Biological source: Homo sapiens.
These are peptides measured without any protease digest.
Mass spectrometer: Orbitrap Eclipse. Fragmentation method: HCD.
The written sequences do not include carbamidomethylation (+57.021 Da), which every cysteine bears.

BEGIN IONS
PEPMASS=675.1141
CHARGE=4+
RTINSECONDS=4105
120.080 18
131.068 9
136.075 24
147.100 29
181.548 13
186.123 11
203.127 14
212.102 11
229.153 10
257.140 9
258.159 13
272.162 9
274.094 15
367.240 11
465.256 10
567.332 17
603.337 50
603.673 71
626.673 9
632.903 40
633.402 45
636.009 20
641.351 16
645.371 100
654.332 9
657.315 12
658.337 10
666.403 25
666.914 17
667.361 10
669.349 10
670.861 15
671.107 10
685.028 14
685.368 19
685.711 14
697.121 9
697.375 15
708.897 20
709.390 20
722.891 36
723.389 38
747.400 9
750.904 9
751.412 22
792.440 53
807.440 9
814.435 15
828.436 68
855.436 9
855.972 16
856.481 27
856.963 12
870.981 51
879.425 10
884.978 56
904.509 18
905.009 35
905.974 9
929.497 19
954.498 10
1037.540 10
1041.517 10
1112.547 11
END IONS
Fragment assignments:
m/z 645.371: y5
m/z 828.436: b14^2
m/z 884.978: b15^2
m/z 792.440: y6
m/z 723.389: b12^2 isotope
m/z 722.891: b12^2
m/z 136.075: imm Y
m/z 636.009: b16^3
m/z 929.497: y7
m/z 685.368: b17^3 isotope
m/z 120.080: imm F
m/z 641.351: b11^2
m/z 670.861: precursor-NH3^4
m/z 685.028: b17^3
m/z 465.256: y7^2
m/z 671.107: precursor-NH3^4 isotope
Sequence: ESIRQPRLFPGYPNLHFPLRPY
Estimated confidence: probable
Other candidates: none in contention
Mods: none
Chemical formula: C128H189N35O30
Precursor mass error: -2.5 ppm
Bond coverage: 6 of 21
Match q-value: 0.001
Residues whose order the peaks leave open: E1-G11, P13-N14, P18-Y22